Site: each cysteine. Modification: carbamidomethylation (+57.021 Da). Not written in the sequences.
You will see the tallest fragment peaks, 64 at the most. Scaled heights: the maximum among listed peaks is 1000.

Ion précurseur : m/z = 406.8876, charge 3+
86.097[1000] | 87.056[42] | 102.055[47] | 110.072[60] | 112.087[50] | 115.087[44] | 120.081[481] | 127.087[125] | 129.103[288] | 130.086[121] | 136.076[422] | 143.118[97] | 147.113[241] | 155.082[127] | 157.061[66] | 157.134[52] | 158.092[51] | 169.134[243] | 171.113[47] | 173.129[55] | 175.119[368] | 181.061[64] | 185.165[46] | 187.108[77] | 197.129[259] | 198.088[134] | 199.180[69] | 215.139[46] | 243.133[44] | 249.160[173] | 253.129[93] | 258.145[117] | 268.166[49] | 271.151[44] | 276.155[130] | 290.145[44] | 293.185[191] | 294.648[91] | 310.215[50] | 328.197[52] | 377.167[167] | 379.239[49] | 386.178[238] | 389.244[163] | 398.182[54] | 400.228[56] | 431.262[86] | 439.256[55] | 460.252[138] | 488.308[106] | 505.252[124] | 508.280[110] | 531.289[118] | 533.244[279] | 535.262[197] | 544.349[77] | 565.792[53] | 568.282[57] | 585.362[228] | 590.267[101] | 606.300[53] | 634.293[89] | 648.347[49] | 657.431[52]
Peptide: NRDFTPVIEK
Confidence in the match: 99%
Calculated mass: 1217.6404 Da | Precursor mass error: +0.4 ppm | Explained intensity: 54% | Order not fixed by the main ion series: N1-R2, V7-I8
Fragment annotation: imm(L/I) = 86.10; imm(F) = 120.08; y1-H2O+ = 129.10; b4+ = 533.24; internal PV = 197.13; internal PV-CO = 169.13; y1+ = 147.11; b3+ = 386.18; y5+ = 585.36; y5++ = 293.19; y2+ = 276.16; a4+ = 505.25; y1-NH3+ = 130.09; y2-H2O+ = 258.15; y4+ = 488.31; b5+ = 634.29; internal PVIE = 439.26; a5+ = 606.30; imm(R-NH3) = 112.09; internal PVI = 310.22; imm(E) = 102.06; internal IE-CO = 215.14; b2+ = 271.15; internal IE = 243.13; a1+ = 87.06

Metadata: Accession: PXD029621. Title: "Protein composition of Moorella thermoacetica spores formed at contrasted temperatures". Sample: Moorella thermoacetica ATCC 39073. Recorded for this sample: strain: ATCC 39073; material: spores; treatment: sporulation at 55 °C; medium: meat liver agar; extract: total spore protein extract. Proteins were cut into peptides with trypsin. The mass spectrometer used was Exactive Plus, with HCD as the fragmentation method.